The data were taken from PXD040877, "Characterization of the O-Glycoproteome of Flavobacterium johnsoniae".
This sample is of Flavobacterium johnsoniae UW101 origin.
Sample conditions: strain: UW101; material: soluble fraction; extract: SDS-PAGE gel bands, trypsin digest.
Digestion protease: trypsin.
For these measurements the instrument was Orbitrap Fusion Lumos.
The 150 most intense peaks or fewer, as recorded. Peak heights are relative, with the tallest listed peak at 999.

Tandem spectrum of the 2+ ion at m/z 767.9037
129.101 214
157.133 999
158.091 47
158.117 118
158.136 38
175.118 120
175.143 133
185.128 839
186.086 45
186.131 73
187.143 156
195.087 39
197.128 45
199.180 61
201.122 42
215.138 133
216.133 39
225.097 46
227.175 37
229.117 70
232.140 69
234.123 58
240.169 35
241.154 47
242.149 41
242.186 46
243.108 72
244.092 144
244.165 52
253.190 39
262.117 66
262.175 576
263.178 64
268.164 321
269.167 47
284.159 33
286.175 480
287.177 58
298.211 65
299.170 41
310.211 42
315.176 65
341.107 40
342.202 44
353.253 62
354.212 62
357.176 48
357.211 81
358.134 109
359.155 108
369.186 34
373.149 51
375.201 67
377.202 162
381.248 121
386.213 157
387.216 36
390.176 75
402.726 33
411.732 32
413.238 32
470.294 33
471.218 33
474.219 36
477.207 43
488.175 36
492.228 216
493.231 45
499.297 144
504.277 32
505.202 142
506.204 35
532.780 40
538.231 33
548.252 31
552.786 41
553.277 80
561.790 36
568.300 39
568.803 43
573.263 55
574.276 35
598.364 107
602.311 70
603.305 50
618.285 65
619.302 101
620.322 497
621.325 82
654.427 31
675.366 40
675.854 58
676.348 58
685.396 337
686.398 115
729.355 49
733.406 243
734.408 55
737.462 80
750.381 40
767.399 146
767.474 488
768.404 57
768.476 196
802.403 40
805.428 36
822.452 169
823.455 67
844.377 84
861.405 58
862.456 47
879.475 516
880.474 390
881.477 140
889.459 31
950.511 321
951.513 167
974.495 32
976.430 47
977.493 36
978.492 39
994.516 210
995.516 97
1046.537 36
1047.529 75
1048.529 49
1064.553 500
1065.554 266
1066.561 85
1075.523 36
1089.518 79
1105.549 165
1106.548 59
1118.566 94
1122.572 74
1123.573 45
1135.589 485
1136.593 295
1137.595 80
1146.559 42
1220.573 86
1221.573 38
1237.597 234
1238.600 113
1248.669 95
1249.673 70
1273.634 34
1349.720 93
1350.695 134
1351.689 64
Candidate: no reliable match